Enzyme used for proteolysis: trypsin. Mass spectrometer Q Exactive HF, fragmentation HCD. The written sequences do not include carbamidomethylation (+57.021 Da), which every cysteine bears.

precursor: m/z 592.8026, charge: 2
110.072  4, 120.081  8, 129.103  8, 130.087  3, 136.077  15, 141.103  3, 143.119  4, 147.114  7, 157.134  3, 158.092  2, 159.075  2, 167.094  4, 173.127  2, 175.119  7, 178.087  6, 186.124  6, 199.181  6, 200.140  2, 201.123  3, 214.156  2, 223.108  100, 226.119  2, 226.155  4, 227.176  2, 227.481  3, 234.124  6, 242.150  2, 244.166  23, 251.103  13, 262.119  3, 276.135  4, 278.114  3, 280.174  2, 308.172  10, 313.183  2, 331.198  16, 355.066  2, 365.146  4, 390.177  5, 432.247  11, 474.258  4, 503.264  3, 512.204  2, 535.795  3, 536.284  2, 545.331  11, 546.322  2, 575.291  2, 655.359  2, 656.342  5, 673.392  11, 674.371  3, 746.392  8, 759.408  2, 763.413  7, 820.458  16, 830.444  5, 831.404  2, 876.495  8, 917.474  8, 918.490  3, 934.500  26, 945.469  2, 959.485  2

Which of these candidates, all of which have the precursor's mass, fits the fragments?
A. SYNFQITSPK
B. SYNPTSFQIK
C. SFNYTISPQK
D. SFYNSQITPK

SYNFQITSPK, option A.

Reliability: confident
Labelled peaks: 147.114 [y1 +K], 244.166 [y2 +P], 331.198 [y3 +S], 432.247 [y4 +T], 545.331 [y5 +I], 673.392 [y6 +Q], 820.458 [y7 +F], 934.500 [y8 +N], 251.103 [b2 +SY], 365.146 [b3 +N], 129.103 [y1-H2O], 130.087 [y1-NH3], 226.155 [y2-H2O], 917.474 [y8-NH3], 223.108 [a2], 214.156 [internal-QI-CO], 234.124 [internal-NF-CO], 242.150 [internal-QI], 262.119 [internal-NF], 276.135 [internal-FQ], 278.114 [internal-YN], 390.177 [internal-NFQ], 503.264 [internal-NFQI], 120.081 [immonium F], 136.077 [immonium Y]